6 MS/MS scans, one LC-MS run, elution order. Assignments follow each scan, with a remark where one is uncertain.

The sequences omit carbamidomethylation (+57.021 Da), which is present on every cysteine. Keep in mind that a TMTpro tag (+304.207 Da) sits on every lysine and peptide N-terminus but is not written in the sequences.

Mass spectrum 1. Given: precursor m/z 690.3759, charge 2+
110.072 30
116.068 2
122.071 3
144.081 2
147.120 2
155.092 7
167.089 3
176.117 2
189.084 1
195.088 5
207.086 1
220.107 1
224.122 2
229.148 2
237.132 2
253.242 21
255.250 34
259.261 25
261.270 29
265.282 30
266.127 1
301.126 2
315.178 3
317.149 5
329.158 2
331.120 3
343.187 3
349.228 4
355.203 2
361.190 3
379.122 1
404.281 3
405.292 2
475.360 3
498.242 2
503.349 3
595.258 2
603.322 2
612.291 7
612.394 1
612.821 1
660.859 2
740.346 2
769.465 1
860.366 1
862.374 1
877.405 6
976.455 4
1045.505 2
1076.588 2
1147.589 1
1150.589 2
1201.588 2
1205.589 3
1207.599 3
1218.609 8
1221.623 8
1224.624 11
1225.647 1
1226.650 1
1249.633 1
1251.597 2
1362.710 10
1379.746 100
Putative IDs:
#1 VVHQNHGER (secure, 99%)
Interpreted peaks:
110.072  immonium H
361.190  y3
404.281  b1
475.360  a2
498.242  y4
503.349  b2
595.258  y5-NH3
603.322  b8++
612.291  y5
740.346  y6
860.366  y7-NH3
877.405  y7
976.455  y8
1076.588  b7
1379.746  prec

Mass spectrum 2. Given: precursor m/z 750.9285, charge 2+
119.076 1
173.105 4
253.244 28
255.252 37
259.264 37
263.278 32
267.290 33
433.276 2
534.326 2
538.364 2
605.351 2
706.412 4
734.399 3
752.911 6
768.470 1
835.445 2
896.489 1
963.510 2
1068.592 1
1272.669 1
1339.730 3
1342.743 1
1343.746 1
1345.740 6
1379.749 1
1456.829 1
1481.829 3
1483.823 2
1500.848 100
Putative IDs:
#1 QTAETQSK (probable, 90%)
Interpreted peaks:
433.276  b1
534.326  b2
605.351  b3
734.399  b4
835.445  b5
896.489  y5
963.510  b6
1068.592  y7
1500.848  prec

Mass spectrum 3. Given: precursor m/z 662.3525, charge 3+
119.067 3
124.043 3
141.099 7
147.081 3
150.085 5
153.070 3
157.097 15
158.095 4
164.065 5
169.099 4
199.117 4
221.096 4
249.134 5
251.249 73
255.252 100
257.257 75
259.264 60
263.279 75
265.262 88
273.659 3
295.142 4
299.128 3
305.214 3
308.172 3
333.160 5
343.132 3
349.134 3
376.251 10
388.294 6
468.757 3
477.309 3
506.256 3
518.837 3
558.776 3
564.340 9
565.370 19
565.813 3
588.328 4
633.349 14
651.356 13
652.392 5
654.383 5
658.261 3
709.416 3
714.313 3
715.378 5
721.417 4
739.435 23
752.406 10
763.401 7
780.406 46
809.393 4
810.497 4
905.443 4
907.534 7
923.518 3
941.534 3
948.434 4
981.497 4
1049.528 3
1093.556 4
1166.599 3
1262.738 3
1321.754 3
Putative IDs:
#1 ATSSEPSNPASSNK (secure, 99%)
Interpreted peaks:
305.214  whole tag
376.251  b1
477.309  b2
564.340  b3
565.370  y2
633.349  b4-H2O
651.356  b4
652.392  y3
721.417  y4-H2O
739.435  y4
780.406  b5
907.534  y6

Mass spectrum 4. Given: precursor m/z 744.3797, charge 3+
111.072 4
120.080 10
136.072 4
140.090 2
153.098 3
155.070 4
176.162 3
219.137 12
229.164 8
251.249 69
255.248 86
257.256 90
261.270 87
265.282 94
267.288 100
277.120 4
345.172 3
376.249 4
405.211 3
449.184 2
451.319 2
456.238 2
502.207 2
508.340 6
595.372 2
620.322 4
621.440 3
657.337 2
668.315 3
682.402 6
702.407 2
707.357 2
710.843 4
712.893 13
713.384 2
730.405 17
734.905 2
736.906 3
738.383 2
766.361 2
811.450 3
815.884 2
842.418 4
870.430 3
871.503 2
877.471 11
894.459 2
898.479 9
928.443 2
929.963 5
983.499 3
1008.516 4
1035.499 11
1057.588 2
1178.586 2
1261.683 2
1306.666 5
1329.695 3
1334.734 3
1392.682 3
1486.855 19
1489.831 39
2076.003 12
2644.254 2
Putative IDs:
#1 APQEFMTSHSESGSK (probable, 90%)
Interpreted peaks:
120.080  immonium F
376.249  b1
451.319  y1
595.372  y3
682.402  y4
702.407  a4
710.843  b10++
713.384  b4-NH3
730.405  b4
738.383  prec-H2O+++
766.361  b11-H2O++
811.450  y5
815.884  y12++
877.471  b5
898.479  y6
928.443  y14++
1008.516  b6
1178.586  b8-H2O

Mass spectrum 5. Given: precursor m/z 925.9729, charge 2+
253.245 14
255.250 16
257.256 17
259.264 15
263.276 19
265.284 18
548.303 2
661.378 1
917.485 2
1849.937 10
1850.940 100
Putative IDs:
#1 NEIFTDSECK (uncertain, 60%)
Interpreted peaks:
548.303  b2
661.378  b3
1850.940  prec

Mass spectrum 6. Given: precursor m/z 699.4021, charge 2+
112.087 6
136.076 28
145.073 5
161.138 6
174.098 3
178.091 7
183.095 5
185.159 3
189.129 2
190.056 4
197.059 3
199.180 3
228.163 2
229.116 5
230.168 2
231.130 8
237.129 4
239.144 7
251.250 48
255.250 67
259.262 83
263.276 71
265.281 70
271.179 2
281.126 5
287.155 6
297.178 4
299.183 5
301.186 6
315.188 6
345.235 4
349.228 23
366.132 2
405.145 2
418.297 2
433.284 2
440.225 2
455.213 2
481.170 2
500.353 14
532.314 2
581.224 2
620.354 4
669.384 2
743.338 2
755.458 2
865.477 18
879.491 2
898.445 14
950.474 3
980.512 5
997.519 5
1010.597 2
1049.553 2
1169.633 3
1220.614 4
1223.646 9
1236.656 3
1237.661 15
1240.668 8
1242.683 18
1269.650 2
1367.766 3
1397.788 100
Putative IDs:
#1 IDSYDVIIR (probable, 90%)
Interpreted peaks:
112.087  immonium R-NH3
136.076  immonium Y
271.179  y2-NH3
418.297  b1
500.353  y4
620.354  b3
865.477  y7
898.445  b5
980.512  y8
997.519  b6
1397.788  prec

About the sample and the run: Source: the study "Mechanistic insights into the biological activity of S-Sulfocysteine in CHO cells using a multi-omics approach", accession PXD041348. The specimen is from Cricetulus griseus. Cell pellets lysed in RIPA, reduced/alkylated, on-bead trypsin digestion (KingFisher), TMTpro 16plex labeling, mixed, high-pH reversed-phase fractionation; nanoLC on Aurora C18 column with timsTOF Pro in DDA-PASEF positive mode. Proteolytic enzyme: trypsin. Measurements were performed with timsTOF Pro as the instrument.